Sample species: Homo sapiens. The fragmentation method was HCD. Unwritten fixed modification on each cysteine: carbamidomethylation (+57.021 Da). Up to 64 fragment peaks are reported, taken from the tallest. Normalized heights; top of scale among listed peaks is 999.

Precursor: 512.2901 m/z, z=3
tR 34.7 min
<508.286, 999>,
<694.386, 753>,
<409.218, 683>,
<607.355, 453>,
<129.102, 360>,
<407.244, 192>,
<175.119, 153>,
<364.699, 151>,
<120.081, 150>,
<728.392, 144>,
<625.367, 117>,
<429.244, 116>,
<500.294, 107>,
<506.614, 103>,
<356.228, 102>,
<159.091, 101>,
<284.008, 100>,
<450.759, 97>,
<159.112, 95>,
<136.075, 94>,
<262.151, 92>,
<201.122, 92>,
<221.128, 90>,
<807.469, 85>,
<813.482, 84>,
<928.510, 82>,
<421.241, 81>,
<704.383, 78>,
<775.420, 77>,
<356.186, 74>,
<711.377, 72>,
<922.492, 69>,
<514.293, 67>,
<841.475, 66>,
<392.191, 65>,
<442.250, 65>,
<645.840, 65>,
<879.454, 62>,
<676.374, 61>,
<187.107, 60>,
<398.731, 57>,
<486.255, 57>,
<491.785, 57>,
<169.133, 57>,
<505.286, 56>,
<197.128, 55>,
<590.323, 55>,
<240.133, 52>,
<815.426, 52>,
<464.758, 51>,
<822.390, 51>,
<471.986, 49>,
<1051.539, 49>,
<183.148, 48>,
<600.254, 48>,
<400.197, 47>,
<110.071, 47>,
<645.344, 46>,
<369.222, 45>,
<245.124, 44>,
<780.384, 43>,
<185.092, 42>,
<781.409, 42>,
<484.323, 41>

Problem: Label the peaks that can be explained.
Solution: 120.08 [imm F]; 159.11 [internal SV-CO]; 175.12 [y1]; 187.11 [internal SV]; 201.12 [internal IS]; 245.12 [y2-NH3]; 262.15 [y2]; 356.19 [b6-NH3++]; 356.23 [b3]; 364.70 [b6++]; 392.19 [y3-NH3]; 409.22 [y3]; 421.24 [b7++]; 464.76 [b8++]; 484.32 [b4]; 486.26 [internal KEDI]; 505.29 [b9-H2O++]; 506.61 [parent-NH3+++]; 508.29 [y4]; 514.29 [b9++]; 590.32 [y10++]; 607.36 [y5]; 645.34 [y11-H2O++]; 645.84 [y11-NH3++]; 676.37 [y6-H2O]; 694.39 [y6]; 728.39 [b6]; 807.47 [y7]; 813.48 [a7]; 841.48 [b7]; 922.49 [y8]; 928.51 [b8]; 1051.54 [y9]

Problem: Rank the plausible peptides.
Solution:
* KVQKEDISVVFSR (0.99)

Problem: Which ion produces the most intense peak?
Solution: The identity of the m/z 508.286 peak is y4: the last 4 residues (VFSR), charge 1+.

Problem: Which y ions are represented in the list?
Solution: y1, y2, y3, y4, y5, y6, y7, y8, y9 and y10.

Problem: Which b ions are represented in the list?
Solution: b3, b4, b6, b7, b8 and b9.